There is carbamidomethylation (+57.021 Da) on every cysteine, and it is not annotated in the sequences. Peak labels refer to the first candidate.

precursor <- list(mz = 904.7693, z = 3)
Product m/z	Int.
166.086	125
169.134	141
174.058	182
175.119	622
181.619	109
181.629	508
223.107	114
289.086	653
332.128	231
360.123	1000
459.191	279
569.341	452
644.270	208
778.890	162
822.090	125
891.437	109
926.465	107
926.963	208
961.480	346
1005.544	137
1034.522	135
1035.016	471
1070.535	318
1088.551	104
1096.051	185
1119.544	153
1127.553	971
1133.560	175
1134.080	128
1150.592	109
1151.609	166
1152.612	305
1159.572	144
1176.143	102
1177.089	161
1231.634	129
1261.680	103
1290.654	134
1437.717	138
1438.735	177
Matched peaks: 174.058 b1, 175.119 y1, 289.086 b2, 332.128 a3, 360.123 b3, 459.191 b4, 569.341 y5, 644.270 b6, 961.480 y16++, 1035.016 y17++, 1070.535 y18++, 1127.553 y19++, 1177.089 y20++, 1290.654 y11, 1437.717 y12
Call: [+42.0106]-MDAVNAFNQELFSLM[+15.9949]DMKPPISR 75% / [+42.0106]-MDAVNAFNQELFSLMDM[+15.9949]KPPISR 25%
Same sequence; the site is what is uncertain.
Protein's organism: Cricetulus griseus; Measured neutral mass: 2711.286 Da

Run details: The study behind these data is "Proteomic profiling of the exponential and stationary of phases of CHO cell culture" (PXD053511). Material from Cricetulus griseus was analysed. The sample: strain: CHO-K1GS (non-antibody producing); material: cell pellet; medium: CD FortiCHO with 4 mM L-glutamine; treatment: cycloheximide before harvest; dose: 100 µg/ml for 5 min; time: 96 h (exponential phase). enzyme=trypsin. Precursors were fragmented using HCD; instrument: Orbitrap Eclipse.